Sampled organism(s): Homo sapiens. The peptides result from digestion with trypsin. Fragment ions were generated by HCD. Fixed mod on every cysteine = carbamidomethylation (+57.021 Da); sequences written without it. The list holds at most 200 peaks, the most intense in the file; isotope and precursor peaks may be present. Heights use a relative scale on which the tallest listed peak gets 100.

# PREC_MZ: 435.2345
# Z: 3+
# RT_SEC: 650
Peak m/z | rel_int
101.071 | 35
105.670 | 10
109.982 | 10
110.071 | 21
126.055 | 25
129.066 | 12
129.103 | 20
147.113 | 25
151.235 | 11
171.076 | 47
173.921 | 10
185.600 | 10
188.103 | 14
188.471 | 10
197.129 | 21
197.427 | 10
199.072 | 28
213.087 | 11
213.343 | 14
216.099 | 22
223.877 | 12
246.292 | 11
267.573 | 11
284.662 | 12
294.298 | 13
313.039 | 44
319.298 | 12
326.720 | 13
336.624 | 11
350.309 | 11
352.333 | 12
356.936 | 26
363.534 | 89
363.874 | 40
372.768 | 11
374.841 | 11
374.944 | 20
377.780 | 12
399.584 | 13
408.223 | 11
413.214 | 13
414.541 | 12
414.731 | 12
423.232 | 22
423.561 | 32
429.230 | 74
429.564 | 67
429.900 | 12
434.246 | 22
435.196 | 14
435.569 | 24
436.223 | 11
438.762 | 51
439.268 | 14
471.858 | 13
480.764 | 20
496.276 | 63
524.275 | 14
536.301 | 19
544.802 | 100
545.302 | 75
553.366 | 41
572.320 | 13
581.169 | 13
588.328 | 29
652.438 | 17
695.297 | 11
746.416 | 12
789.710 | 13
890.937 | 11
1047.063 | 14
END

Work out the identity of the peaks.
[(147.113, "y1 +K"), (553.366, "y4 +HLR"), (652.438, "y5 +V"), (326.720, "y5 2+"), (438.762, "y7 2+ +SH"), (496.276, "y8 2+ +D"), (544.802, "y9 2+ +P"), (588.328, "y10 2+ +S"), (216.099, "b2 +QS"), (129.103, "y1-H2O"), (536.301, "y9-NH3 2+"), (199.072, "b2-NH3"), (101.071, "a1"), (188.103, "a2"), (429.230, "prec-H2O 3+"), (110.071, "immonium H"), (429.564, "prec-H2O 3+ iso1"), (429.900, "prec-H2O 3+ iso2"), (439.268, "y7 2+ iso1"), (545.302, "y9 2+ iso1")]

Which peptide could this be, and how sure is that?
{"QSPDSHVHLRK": "firm, 99%"}

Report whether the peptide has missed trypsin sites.
Count: 1. Location: after R10.

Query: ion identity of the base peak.
m/z 544.802 corresponds to y9 2+, i.e. the last 9 residues (PDSHVHLRK), charge 2+.

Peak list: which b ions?
b2.